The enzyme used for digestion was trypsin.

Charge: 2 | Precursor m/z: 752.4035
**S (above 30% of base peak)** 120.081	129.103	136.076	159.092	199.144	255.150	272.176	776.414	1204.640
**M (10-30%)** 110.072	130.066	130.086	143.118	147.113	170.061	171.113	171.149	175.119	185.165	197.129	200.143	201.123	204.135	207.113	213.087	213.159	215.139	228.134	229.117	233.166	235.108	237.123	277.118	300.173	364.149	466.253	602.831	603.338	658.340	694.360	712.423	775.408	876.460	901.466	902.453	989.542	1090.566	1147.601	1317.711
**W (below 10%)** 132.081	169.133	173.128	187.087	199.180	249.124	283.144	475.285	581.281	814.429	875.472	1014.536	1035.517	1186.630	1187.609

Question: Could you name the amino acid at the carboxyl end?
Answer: That is lysine (K).

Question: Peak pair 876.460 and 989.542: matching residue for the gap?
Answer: Measured gap 113.082 versus residue mass 113.084: a match to leucine or isoleucine (L/I).

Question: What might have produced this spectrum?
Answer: WLGGTLTNWNTIK (prob. 99%)

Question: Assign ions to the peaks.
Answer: 272.18 is a2 | 1204.64 is y11 | 159.09 is immonium W | 129.10 is y1-H2O | 876.46 is y7 | 300.17 is b2 | 147.11 is y1 | 228.13 is internal LGG | 602.83 is y11++ | 989.54 is y8 | 130.09 is y1-NH3 | 1317.71 is y12 | 1147.60 is y10 | 775.41 is y6 | 1186.63 is y11-H2O | 475.29 is y4 | 1187.61 is y11-NH3

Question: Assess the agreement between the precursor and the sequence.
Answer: By calculation the m/z is 752.4014, which means an error of +2.8 ppm.

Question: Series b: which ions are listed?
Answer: b2.